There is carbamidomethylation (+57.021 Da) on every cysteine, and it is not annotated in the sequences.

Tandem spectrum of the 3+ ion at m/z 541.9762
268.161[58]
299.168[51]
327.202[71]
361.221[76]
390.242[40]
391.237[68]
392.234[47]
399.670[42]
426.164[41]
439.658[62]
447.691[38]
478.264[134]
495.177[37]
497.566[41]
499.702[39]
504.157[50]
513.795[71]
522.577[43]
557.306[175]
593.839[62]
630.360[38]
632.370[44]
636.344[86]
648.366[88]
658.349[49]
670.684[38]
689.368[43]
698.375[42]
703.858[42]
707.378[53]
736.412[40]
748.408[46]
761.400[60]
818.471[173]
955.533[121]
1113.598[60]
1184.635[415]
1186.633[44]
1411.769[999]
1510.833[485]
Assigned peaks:
391.237 → y3
478.264 → y4
648.366 → y6
818.471 → y8
955.533 → y9
513.795 → y10²⁺
1113.598 → y11
557.306 → y11²⁺
1184.635 → y12
1411.769 → y14
1510.833 → y15
327.202 → b3
630.360 → y6-H2O
299.168 → int. NIA
Ranking: {"IVNIASAHGLVASPFK": "near certain"}
Modifications: none; Calculated monoisotopic mass: 1622.9144 Da; Error: -4.7 ppm; Explained intensity: 70%; Bond coverage: 11 of 15; Source protein: D-xylose 1-dehydrogenase (CCNA_03495, A0A0H3CDF4); Residues: 142-157; Neutral mass: 1622.907 Da

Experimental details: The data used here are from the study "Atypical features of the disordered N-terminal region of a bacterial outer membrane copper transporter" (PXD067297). The sample was taken from Caulobacter vibrioides NA1000. Sample conditions: strain: NA1000; medium: PYE. The protein sample was treated with trypsin for digestion. The instrument in this experiment was timsTOF Pro.